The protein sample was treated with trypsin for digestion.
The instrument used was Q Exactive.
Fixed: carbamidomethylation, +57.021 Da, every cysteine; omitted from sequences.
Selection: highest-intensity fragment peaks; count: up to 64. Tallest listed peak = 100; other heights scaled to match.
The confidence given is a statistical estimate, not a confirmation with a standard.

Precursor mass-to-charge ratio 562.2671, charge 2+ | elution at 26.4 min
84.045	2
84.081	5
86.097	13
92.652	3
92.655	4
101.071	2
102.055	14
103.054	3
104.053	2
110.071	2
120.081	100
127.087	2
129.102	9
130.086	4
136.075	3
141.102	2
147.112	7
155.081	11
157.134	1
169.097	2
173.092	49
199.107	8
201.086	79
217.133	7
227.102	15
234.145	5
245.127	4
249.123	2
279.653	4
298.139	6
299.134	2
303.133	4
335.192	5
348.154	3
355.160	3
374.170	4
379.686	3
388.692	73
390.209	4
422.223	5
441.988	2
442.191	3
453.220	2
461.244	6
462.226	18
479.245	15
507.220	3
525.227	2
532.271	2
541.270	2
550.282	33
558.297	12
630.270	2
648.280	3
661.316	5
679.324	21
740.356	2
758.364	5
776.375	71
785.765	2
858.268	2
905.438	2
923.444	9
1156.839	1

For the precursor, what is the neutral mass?
A neutral mass of 1122.520 Da follows from (m/z − 1.00728) × 2.

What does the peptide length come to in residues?
It contains 11 residues.

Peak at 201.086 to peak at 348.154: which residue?
The separation is 147.068, consistent with phenylalanine (F) at residue mass 147.068.

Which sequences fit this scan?
AEFPEAGSTSK [0.99]

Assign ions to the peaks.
{"84.045": "imm E-H2O", "84.081": "imm K-NH3", "102.055": "imm E", "120.081": "imm F", "129.102": "y1-H2O", "130.086": "y1-NH3", "147.112": "y1", "173.092": "a2", "199.107": "internal-PE-CO", "201.086": "b2", "217.133": "internal-FP-CO", "227.102": "internal-PE", "234.145": "y2", "245.127": "internal-FP", "298.139": "internal-PEA", "335.192": "y3", "348.154": "b3", "355.160": "internal-PEAG", "374.170": "internal-EFP", "379.686": "y8-H2O(2+)", "388.692": "y8(2+)", "422.223": "y4", "442.191": "internal-PEAGS", "453.220": "y9-H2O(2+)", "462.226": "y9(2+)", "479.245": "y5", "532.271": "y6-H2O", "550.282": "y6", "661.316": "y7-H2O", "679.324": "y7", "758.364": "y8-H2O", "776.375": "y8", "905.438": "y9-H2O", "923.444": "y9"}

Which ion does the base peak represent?
It is imm F at m/z 120.081: the immonium ion of phenylalanine.